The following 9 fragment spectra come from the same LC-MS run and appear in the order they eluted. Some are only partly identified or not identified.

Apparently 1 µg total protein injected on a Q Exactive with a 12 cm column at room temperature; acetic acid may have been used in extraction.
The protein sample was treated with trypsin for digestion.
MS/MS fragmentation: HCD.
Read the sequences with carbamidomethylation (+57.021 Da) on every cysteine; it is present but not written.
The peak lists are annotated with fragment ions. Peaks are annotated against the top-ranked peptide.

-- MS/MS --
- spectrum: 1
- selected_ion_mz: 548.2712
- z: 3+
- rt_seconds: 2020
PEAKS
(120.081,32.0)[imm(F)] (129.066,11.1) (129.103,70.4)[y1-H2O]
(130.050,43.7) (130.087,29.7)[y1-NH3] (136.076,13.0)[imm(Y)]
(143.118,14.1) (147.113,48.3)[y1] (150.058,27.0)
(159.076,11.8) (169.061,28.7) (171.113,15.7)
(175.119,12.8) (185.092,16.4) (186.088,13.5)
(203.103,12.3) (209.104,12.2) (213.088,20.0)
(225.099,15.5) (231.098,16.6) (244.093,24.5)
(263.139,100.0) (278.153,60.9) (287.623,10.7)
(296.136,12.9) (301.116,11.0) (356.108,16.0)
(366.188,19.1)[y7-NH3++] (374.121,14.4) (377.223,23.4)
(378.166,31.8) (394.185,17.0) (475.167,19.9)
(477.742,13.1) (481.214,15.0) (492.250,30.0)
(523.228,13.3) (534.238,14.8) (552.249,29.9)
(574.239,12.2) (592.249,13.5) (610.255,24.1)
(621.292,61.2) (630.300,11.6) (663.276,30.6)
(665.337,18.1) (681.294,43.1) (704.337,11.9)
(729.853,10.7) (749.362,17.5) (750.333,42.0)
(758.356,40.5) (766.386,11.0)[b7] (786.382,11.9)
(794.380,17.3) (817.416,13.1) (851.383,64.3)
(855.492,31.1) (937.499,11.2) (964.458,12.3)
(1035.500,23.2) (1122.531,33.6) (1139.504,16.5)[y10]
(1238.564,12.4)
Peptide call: LIGGYFDEISQDTGK
Chance of being right: 0.60

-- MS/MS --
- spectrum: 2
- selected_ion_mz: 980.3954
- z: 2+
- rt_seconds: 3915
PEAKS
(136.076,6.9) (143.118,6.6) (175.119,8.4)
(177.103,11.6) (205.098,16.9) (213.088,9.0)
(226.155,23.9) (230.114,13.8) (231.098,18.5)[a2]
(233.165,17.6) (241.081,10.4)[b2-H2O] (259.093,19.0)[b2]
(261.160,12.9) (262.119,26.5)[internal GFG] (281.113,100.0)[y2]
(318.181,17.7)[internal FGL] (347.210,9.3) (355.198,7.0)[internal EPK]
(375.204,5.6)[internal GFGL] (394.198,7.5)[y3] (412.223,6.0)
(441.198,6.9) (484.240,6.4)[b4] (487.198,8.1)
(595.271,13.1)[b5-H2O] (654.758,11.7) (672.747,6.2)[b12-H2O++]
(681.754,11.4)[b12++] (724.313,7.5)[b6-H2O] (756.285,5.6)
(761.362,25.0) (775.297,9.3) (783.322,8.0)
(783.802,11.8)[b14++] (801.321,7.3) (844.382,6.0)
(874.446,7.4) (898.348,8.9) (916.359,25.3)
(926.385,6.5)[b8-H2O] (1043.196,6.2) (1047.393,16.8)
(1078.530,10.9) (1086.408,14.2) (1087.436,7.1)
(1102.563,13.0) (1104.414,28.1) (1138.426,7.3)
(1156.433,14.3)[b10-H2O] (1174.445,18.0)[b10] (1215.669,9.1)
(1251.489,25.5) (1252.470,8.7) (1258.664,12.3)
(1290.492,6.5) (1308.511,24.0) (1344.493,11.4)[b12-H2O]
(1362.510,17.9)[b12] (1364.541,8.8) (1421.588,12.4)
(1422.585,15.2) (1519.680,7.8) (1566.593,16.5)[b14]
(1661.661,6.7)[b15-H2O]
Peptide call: EEPKEESDDDMGFGLFD
Chance of being right: 0.90

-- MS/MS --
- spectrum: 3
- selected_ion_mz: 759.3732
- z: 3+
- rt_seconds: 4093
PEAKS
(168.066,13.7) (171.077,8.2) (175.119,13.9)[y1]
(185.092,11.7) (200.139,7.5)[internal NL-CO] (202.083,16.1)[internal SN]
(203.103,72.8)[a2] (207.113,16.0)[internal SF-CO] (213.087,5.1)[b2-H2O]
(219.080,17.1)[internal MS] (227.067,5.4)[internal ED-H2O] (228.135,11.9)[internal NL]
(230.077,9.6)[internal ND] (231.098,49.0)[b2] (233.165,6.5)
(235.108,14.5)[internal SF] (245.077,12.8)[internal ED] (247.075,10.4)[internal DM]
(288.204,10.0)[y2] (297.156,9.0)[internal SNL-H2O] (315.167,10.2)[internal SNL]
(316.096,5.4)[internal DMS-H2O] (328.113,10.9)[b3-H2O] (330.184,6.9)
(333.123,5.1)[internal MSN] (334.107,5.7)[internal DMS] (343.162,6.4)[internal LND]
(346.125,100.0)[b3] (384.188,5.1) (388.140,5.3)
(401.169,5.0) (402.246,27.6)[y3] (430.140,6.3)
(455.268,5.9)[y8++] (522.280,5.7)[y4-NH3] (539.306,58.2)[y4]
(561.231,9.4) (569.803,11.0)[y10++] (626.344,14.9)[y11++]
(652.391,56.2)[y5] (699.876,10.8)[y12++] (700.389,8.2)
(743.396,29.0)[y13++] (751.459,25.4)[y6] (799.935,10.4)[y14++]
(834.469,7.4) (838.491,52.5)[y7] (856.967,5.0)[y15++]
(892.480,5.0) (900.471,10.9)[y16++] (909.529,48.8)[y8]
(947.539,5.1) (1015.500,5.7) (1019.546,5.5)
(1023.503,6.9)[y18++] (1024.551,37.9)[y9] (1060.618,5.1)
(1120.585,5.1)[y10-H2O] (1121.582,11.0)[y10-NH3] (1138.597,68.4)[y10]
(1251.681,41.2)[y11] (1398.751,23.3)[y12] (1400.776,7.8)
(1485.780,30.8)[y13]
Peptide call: TEDMSNLSFLNDASVLHNLR
Chance of being right: 0.99

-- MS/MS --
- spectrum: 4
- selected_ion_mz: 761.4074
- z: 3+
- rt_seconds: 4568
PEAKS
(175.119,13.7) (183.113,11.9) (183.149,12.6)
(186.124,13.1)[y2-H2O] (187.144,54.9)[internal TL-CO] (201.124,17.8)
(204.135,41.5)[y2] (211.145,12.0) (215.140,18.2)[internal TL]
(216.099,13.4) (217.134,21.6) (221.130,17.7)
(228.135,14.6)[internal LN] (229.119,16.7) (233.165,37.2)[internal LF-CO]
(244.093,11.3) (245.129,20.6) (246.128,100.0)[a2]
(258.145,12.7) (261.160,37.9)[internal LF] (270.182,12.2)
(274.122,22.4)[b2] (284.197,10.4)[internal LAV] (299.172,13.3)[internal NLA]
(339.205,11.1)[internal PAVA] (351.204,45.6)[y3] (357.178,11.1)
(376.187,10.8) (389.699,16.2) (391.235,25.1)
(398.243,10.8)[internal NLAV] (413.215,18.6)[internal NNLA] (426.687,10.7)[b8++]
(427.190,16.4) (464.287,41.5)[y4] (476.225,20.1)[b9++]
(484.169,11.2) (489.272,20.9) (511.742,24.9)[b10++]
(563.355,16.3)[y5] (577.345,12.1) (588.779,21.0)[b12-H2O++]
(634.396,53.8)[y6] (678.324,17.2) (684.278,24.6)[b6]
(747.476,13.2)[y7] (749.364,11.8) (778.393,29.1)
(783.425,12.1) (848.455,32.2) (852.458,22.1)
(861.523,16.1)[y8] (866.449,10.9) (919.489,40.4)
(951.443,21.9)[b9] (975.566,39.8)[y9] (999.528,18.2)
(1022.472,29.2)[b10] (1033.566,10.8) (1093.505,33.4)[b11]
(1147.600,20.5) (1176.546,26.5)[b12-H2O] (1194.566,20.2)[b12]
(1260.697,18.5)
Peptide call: CLGESHPAVAATLNNLAVLFGK
Chance of being right: 0.99

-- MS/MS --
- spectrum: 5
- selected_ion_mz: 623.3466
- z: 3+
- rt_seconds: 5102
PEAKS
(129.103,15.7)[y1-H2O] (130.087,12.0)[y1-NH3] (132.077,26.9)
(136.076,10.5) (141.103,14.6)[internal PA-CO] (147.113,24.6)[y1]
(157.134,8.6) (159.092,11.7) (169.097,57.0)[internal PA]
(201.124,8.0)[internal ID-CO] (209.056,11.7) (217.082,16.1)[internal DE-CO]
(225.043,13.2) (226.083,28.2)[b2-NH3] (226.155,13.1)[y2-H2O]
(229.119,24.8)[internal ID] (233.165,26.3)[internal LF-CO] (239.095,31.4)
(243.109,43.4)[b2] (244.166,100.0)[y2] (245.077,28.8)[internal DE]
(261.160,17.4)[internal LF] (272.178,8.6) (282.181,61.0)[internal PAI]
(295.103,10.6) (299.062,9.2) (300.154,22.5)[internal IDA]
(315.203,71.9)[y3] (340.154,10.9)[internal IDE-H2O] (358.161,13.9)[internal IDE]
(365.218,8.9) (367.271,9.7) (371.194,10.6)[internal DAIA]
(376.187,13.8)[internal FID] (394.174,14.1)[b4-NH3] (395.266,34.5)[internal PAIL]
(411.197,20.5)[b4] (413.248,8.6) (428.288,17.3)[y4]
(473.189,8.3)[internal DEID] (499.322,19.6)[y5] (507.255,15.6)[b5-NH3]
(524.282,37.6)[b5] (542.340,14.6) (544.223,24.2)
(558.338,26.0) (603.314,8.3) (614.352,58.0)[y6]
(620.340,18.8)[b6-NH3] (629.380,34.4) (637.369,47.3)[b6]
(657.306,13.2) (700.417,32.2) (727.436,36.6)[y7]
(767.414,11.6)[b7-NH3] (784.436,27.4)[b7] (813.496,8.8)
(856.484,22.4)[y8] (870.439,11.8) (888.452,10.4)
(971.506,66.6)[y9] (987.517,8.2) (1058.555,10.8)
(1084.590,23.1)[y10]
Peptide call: NQPAILFIDEIDAIAPK
Chance of being right: 0.99

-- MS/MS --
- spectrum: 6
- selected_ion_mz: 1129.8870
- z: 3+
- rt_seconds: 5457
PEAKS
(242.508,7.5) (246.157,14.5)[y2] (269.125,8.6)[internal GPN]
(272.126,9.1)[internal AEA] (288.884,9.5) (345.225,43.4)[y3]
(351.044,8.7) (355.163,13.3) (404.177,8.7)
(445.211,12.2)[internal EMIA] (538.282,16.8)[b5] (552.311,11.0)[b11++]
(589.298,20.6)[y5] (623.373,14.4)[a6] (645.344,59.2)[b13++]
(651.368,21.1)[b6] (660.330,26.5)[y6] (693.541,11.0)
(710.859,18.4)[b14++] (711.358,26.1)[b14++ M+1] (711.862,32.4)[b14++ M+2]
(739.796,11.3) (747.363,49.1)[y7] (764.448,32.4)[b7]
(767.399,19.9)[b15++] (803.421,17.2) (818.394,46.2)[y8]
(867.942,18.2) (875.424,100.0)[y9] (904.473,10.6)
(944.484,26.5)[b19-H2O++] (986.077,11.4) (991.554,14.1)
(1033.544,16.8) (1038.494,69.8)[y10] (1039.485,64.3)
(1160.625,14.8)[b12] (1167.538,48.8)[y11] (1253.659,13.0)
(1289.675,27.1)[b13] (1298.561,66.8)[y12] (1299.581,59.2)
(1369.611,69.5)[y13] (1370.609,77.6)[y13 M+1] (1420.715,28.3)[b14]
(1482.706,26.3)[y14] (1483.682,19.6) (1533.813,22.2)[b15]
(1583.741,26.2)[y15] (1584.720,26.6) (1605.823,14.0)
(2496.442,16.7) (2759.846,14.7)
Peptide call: MLGVHIIGPNAGEMIAEATLAMEYGASAEDVAR
Chance of being right: 0.99

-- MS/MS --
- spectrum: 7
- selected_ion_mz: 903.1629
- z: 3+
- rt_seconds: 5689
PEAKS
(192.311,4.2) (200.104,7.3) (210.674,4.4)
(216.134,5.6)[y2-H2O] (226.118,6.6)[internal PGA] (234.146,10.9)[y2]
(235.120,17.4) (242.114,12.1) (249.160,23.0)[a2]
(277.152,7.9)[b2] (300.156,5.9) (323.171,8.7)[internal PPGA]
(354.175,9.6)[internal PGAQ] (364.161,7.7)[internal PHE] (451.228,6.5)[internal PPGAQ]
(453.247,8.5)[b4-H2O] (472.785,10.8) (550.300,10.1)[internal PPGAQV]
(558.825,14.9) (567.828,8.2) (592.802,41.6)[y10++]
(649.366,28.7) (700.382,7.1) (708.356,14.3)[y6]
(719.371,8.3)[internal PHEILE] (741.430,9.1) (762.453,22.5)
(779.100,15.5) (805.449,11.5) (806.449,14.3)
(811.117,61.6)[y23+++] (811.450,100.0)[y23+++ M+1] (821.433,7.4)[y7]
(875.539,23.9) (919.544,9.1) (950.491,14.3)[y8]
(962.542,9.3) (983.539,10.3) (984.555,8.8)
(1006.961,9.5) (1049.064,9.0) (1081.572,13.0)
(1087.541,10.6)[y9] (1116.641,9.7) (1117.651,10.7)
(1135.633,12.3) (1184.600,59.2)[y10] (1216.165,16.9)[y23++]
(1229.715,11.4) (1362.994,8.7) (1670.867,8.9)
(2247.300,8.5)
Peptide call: YLPPGAQVVLLSATLPHEILEMTSK
Chance of being right: 0.90

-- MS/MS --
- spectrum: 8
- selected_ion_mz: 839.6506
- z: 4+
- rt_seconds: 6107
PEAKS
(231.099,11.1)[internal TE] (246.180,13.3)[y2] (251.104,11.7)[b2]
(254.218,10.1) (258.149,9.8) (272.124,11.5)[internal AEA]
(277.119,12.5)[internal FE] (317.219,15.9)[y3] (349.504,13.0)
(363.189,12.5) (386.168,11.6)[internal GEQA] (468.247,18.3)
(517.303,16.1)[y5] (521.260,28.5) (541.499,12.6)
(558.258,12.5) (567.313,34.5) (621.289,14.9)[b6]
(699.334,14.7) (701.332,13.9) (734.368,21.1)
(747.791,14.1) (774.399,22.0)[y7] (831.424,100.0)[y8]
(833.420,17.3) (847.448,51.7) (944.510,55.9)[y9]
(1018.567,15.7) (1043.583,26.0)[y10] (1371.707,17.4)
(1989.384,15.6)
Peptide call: YSAEAVANATEVTEDGIEDAFEVIGEQAEAVK
Chance of being right: 0.90

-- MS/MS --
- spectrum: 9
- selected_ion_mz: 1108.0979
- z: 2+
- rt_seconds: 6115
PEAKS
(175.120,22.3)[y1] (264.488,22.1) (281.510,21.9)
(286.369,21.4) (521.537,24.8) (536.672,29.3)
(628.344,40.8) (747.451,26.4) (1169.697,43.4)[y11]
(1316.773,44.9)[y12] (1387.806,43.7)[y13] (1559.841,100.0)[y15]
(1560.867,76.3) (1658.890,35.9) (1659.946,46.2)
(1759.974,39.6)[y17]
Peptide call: VINETVGDAFADLLAVEAVLR
Chance of being right: 0.90